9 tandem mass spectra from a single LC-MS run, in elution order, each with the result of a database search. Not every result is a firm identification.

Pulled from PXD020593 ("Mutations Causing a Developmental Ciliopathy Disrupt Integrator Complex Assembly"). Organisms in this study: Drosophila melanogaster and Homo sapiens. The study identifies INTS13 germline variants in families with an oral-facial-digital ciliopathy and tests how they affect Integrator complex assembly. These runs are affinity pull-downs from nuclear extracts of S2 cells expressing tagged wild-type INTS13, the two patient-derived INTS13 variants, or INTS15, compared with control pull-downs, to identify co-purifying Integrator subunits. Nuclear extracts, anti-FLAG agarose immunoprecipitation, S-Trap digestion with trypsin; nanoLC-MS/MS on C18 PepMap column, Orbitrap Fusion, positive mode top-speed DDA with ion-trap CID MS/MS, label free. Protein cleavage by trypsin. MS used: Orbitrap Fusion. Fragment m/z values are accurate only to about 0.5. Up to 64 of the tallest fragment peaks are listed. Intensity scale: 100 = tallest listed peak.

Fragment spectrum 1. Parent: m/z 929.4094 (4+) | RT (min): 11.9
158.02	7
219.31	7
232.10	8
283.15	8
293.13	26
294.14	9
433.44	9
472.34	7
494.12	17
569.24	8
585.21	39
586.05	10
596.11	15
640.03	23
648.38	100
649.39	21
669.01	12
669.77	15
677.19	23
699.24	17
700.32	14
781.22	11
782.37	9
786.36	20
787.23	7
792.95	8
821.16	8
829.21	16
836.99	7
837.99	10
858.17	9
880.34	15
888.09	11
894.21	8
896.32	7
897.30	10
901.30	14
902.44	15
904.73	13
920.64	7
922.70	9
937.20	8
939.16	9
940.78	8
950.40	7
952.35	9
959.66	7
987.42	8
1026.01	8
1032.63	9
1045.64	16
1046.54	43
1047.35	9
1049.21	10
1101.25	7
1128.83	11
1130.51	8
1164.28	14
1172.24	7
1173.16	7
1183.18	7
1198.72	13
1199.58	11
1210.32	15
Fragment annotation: 232.10 y2 +GR; 585.21 y6; 293.13 y6++; 699.24 y7 +N; 786.36 y8 +S; 987.42 y10 +SN; 494.12 y10++; 648.38 y13++ +PPN; 1172.24 y37+++; 596.11 b6; 781.22 b16++; 837.99 b17++ +L; 902.44 b18++ +E; 1046.54 b22++; 939.16 b30+++; 1210.32 y25++ or b26++; 586.05 y6 M+1; 787.23 y8 M+1
Best match: AENSGHPGGEN(+0.98)GSTQHLESSGGPSSGPPNSNSNPANAGR (possible, 55%); alternatively AENSGHPGGENGSTQHLESSGGPSSGPPNSNSNPANAGR as its M+1 isotope (unlikely, 25%); alternatively something unlisted (unlikely, 20%)

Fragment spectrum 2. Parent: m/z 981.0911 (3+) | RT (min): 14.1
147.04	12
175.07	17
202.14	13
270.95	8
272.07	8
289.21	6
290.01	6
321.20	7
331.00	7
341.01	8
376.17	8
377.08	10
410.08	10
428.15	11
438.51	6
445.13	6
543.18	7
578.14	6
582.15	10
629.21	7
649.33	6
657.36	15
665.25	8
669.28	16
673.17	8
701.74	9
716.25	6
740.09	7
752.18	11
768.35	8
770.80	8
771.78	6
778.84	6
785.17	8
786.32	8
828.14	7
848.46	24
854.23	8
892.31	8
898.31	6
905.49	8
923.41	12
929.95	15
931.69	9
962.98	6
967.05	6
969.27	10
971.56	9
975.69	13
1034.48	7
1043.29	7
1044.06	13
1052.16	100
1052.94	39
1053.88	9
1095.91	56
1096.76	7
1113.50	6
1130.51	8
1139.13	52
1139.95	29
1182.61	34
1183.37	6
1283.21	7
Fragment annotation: 147.04 y1 +K; 321.20 y3 +SS; 582.15 y6 +SSS; 669.28 y7 +S; 428.15 y9++ +NA; 657.36 y14++; 770.80 y16++ +PE; 848.46 y17++ +R; 929.95 y18++ +Y; 1052.16 y20++ +PF; 1095.91 y21++ +S; 1139.13 y22++ +S; 1182.61 y23++ +S; 175.07 b2 +SS; 376.17 b4 +NS; 578.14 b6 +SN(+0.98); 665.25 b7 +S; 752.18 b8 +S; 270.95 b3-H2O; 272.07 b3-NH3; 445.13 b5-H2O; 701.74 b13++ or y20+++
Best match: SSNSSN(+0.98)SSSPFYRPEPSSSTNASSSSSSK (likely, 70%); alternatively SSN(+0.98)SSNSSSPFYRPEPSSSTNASSSSSSK (unlikely, 25%)

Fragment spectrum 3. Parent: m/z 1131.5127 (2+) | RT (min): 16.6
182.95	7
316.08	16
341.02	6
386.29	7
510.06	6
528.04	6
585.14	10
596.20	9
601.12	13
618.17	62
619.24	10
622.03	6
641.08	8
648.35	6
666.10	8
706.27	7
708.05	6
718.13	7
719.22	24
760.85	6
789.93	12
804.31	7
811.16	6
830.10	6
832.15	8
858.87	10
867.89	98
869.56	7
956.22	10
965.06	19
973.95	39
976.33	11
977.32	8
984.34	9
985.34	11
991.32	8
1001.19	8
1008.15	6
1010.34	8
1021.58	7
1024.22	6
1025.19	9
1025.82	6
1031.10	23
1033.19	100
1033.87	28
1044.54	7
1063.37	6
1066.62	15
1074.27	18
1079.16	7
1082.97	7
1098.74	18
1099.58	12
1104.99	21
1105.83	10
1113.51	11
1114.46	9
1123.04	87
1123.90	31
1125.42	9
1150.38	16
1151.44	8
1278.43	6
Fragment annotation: 618.17 y5; 719.22 y6 +T; 976.33 y9 +GSL; 1063.37 y10 +S; 1150.38 y11 +S; 1278.43 y12 +Q; 789.93 y14++ +YH; 867.89 y16++ +GV; 973.95 y18++ +PN(+0.98); 1031.10 y20++ +GG; 316.08 b4; 528.04 b6 +PN(+0.98); 585.14 b7 +G; 984.34 b10 +VYH; 601.12 y5-NH3; 858.87 y16-H2O++; 965.06 y18-H2O++; 510.06 b6-H2O; 666.10 b8-H2O; 956.22 a10; 619.24 y5 M+1; 977.32 y9 M+1; 1151.44 y11 M+1
Best match: NSGGPN(+0.98)GVYHQSSGSLTPTMNR (confident, 98%)
Molecular formula: C92H144N30O35S | Mass error: -1.0 ppm | Cleavages seen: 11 of 21 | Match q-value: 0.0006

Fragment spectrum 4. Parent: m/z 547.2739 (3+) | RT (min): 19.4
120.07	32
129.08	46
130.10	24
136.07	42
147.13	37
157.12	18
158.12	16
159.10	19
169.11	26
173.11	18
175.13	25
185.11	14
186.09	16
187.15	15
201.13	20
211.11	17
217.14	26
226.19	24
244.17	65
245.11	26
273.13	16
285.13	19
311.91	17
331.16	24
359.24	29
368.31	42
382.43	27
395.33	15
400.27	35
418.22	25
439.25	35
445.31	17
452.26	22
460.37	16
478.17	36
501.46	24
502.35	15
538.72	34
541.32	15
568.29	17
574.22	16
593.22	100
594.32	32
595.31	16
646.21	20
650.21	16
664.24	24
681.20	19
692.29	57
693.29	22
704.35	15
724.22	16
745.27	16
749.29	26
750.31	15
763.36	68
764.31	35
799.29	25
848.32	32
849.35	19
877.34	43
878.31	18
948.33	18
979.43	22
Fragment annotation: 147.13 y1 +K; 244.17 y2 +P; 331.16 y3 +S; 478.17 y4 +F; 593.22 y5 +D; 692.29 y6 +V; 211.11 b2 +LP; 664.24 b7; 948.33 b10 +VNA; 129.08 y1-H2O; 382.43 b8++ or y7++; 439.25 b9++ or y8++; 646.21 b7-H2O or b13-H2O++; 745.27 y7-H2O or b8-H2O; 763.36 y7 or b8; 877.34 y8 or b9; 541.32 p-H2O+++; 120.07 Imm-F; 594.32 y5 M+1; 693.29 y6 M+1
Best match: LPGHN(+0.98)GSVNAVDFSPK (probable, 90%)
Molecular formula: C72H110N20O24 | Mass error: -0.2 ppm | Cleavages seen: 8 of 15 | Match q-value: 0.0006

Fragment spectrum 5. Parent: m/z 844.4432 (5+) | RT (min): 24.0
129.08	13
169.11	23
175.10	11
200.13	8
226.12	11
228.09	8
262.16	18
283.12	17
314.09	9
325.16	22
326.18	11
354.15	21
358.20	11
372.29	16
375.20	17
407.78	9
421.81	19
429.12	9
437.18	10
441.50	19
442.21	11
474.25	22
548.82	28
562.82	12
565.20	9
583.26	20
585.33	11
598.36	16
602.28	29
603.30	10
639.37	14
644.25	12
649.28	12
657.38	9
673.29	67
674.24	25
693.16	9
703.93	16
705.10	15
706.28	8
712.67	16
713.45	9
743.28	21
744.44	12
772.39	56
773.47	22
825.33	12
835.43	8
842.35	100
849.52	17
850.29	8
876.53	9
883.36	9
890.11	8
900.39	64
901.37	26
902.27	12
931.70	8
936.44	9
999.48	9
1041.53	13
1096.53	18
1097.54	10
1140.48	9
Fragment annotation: 175.10 y1 +R; 262.16 y2 +S; 375.20 y3 +L; 474.25 y4 +V; 602.28 y5 +Q; 673.29 y6 +A; 772.39 y7 +V; 900.39 y8 +Q; 999.48 y9 +V; 1096.53 y10 +P; 548.82 y10++; 644.25 b5; 743.28 b6 +V; 372.29 b6++; 842.35 b7 +V; 421.81 b7++; 562.82 b10++ +PGQ; 598.36 b11++ +A; 825.33 b7-NH3 or b15++; 603.30 y5 M+1; 674.24 y6 M+1; 744.44 b6 M+1; 773.47 y7 M+1; 901.37 y8 M+1; 1097.54 y10 M+1
Best match: LHQHQVVPGQATQPQQSFSQQKPIDPTDPVQVAQVLSR as its M+1 isotope (probable, 95%)
Molecular formula: C184H294N56O58 | Cleavages seen: 15 of 37 | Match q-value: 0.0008

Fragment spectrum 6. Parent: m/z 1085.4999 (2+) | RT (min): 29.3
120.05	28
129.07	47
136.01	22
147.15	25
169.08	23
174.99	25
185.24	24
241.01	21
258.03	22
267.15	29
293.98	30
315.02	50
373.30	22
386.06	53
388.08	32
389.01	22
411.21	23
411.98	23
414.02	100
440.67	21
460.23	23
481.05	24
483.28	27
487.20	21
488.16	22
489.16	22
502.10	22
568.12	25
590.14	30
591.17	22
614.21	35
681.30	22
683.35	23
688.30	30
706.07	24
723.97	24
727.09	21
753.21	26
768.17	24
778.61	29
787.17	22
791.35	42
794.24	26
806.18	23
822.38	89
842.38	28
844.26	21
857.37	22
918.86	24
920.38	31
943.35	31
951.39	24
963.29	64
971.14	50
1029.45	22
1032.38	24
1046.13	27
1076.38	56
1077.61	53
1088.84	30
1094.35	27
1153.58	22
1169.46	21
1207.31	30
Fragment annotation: 147.15 y1 +K; 590.14 y5; 753.21 y6 +Y; 963.29 y8 +PL; 822.38 y14++; 315.02 b3 +C(+39.99)GN; 414.02 b4 +V; 614.21 b6 +IS; 842.38 b8 +PM; 1094.35 b10 +HD; 1207.31 b11 +I; 129.07 y1-H2O; 258.03 y2-H2O; 502.10 y4-NH3; 386.06 a4; 683.35 a7; 136.01 Imm-Y
Best match: C(+39.99)GNVISPMHDIPLYANEEK (likely, 70%); alternatively something unlisted (unlikely, 30%)

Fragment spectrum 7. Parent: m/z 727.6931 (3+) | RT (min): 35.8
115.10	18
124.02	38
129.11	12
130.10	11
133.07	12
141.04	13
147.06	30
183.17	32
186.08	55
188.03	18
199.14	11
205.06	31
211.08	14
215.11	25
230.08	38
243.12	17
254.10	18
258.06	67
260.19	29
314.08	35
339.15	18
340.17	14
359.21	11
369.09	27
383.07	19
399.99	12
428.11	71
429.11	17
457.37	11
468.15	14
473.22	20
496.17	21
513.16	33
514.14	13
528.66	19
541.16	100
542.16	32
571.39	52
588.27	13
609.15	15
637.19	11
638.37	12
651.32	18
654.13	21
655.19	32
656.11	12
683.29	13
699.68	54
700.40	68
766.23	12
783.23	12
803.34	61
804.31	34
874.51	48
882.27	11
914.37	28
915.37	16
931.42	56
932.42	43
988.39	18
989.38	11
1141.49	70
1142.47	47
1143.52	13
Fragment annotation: 147.06 y1 +K; 260.19 y2 +I; 359.21 y3 +V; 473.22 y4 +N; 588.27 y5 +D; 803.34 y7 +SQ; 931.42 y8 +Q; 1141.49 y10 +PL; 571.39 y10++; 651.32 y11++ +C(+57.02); 699.68 y12++ +P; 314.08 b3 +C(+39.99)VA; 428.11 b4 +N; 541.16 b5 +I; 654.13 b6 +L; 783.23 b7 +E; 129.11 y1-H2O; 914.37 y8-NH3; 637.19 b6-NH3; 766.23 b7-NH3; 243.12 b2 or y2-NH3; 429.11 b4 M+1; 542.16 b5 M+1; 804.31 y7 M+1; 915.37 y8-NH3 M+1; 932.42 y8 M+1; 1142.47 y10 M+1
Best match: C(+39.99)VANILEPC(+57.02)PLQSQDNVIK (likely, 70%); alternatively something unlisted (unlikely, 30%)

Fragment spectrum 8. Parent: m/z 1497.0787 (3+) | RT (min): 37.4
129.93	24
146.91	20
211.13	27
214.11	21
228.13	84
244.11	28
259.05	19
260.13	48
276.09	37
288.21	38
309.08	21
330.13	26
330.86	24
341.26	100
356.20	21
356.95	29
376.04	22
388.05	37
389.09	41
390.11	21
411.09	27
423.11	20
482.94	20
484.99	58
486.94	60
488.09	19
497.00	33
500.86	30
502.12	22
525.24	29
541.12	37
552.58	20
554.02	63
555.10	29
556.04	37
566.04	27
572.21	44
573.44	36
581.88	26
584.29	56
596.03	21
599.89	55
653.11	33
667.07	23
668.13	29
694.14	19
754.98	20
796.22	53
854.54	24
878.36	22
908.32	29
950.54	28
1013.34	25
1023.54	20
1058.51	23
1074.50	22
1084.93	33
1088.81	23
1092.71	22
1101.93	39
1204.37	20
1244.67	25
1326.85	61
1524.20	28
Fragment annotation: 146.91 y1 +K; 276.09 y2 +E; 389.09 y3 +L; 667.07 y5 +DY; 908.32 y7 +QL; 1023.54 y8 +D; 796.22 y14++; 228.13 b2 +VQ; 486.94 b4 +MQ; 244.11 b4++; 129.93 y1-NH3; 259.05 y2-NH3; 211.13 b2-NH3; 1524.20 b28-H2O++; 488.09 b4 M+1
Best match: VQMQLPNWLAHPTIIEGGSLQPEEEVPASEAIDQLDYLEK as its M+1 isotope (possible, 50%); alternatively VQMQLPN(+0.98)WLAHPTIIEGGSLQPEEEVPASEAIDQLDYLEK (unlikely, 30%); alternatively VQMQLPNWLAHPTIIEGGSLQ(+0.98)PEEEVPASEAIDQLDYLEK (unlikely, 5%); alternatively something unlisted (unlikely, 15%)

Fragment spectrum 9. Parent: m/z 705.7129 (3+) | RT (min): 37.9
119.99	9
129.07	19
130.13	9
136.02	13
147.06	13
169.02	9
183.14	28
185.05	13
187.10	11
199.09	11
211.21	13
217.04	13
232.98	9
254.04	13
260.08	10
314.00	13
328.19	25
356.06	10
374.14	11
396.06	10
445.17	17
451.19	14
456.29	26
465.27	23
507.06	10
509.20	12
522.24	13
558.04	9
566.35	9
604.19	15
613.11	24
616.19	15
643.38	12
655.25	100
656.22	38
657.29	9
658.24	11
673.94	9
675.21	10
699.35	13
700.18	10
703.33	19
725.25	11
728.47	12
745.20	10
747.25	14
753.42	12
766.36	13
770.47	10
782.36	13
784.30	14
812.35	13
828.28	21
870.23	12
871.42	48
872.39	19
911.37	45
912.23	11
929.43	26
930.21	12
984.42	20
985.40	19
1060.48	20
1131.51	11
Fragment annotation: 147.06 y1 +K; 260.08 y2 +L; 374.14 y3 +N; 445.17 y4 +A; 655.25 y6 +PI; 328.19 y6++; 784.30 y7 +E; 871.42 y8 +S; 984.42 y9 +L; 658.24 b6; 828.28 b8 +AV; 929.43 b9 +T; 1060.48 b10 +M; 1131.51 b11 +A; 566.35 b11++; 766.36 y7-H2O; 396.06 b4-H2O; 911.37 b9-H2O; 656.22 y6 M+1; 872.39 y8 M+1; 912.23 b9-H2O M+1
Best match: LN(+0.98)GQMIAVTMALSEPIANLK (possible, 55%); alternatively LNGQ(+0.98)MIAVTMALSEPIANLK (unlikely, 5%); alternatively something unlisted (possible, 40%)